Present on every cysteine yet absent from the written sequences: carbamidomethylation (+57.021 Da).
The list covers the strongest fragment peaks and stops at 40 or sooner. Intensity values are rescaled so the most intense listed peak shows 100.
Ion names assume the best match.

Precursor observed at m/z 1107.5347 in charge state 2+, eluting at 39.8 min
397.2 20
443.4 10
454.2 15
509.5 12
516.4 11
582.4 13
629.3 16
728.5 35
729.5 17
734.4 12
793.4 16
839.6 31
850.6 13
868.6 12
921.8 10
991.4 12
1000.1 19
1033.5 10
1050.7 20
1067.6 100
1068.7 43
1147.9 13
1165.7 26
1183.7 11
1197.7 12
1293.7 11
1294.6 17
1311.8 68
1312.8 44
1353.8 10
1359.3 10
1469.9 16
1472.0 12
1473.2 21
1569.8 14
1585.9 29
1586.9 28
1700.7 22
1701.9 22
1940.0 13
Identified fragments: 516.4 y4, 728.5 y6, 1067.6 y9, 1311.8 y11, 1472.0 y12, 1585.9 y13, 793.4 y13^2, 1700.7 y14, 1000.1 y17^2, 629.3 b6, 1940.0 b17, 839.6 y7-17, 1050.7 y9-17, 1197.7 y10-17, 1293.7 y11-18, 1294.6 y11-17, 729.5 y6 isotope, 1068.7 y9 isotope, 1312.8 y11 isotope, 1586.9 y13 isotope, 1701.9 y14 isotope
Best candidate: SQANLDNCPFPNQPDLQKK [confident, 99%]
Modified residues: only the fixed ones; Explained intensity: 69%; Order not shown by the fragments: S1-Q2, A3-L5, P9-F10, P11-Q13, P14-D15, L16-Q17

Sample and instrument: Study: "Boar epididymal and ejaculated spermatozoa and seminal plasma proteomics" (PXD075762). The sample was sourced from Sus scrofa domesticus. The protease here was trypsin. Precursors were fragmented using CID; instrument: LTQ Orbitrap Velos. Fragment m/z values are accurate only to about 0.5.